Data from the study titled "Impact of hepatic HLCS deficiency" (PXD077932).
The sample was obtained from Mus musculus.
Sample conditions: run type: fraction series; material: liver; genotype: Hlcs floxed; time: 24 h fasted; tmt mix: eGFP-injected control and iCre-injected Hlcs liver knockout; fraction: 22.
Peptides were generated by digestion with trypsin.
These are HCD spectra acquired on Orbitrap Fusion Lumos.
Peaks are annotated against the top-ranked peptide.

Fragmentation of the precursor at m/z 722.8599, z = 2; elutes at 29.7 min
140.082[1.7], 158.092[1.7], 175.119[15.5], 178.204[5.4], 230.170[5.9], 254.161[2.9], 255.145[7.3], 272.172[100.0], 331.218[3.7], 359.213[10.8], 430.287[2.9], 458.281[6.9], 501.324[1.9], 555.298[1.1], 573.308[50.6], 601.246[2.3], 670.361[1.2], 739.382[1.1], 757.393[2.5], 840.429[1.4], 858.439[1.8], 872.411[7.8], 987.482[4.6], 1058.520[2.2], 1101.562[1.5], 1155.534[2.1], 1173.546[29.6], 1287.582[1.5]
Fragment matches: 175.12 is y1 | 272.17 is y2 | 872.41 is y8 | 359.21 is b1 | 458.28 is b2 | 573.31 is b3 | 670.36 is b4 | 757.39 is b5 | 858.44 is b6 | 987.48 is b7 | 1058.52 is b8 | 1173.55 is b9 | 158.09 is y1-17 | 254.16 is y2-18 | 255.15 is y2-17 | 555.30 is b3-18 | 739.38 is b5-18 | 840.43 is b6-18 | 1155.53 is b9-18 | 331.22 is a1 | 430.29 is a2 | 601.25 is int(PSTEAD) | 230.17 is intact tag
Assignment: (+229.16)-EVDPSTEADPR, 99%
Monoisotopic mass: 1443.7044 Da | Matched intensity: 96% | Backbone bonds with an ion: 10 of 10 | Protein match: Isoform 2 of Sequestosome-1 (Sqstm1, Q64337-2) | Protein positions: 347-357 | Species: Mus musculus | Neutral mass: 1443.705 Da | Order taken from the database: none